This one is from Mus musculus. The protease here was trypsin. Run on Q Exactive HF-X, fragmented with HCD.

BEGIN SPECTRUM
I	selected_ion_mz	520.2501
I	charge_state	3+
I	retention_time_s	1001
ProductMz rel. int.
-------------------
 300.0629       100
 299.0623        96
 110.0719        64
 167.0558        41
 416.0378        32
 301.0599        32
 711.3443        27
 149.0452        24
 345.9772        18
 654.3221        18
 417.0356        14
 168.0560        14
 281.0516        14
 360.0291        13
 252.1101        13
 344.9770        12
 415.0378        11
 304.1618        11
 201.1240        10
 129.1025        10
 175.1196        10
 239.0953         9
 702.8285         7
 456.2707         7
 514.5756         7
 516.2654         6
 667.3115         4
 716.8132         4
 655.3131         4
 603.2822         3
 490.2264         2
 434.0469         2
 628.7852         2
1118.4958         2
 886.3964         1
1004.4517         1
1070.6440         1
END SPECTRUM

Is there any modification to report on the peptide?
The answer is no.

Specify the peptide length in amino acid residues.
Number of residues: 12.

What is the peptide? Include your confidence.
  HNFEKEQRGEER | high, 99%

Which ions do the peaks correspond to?
175.1196 y1; 304.1618 y2; 490.2264 y4; 516.2654 y8^2; 654.3221 y10^2; 711.3443 y11^2; 252.1101 b2; 886.3964 y7-NH3; 702.8285 y11-NH3^2; 514.5756 prec-NH3^3; 110.0719 imm(H)

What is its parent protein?
CWF19-like protein 2 (Cwf19l2, Q8BG79), residues 34 to 45.

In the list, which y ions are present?
y1, y2, y4, y8, y10 and y11.

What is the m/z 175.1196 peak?
m/z 175.1196, ion y1, the last residue (R), charge 1+.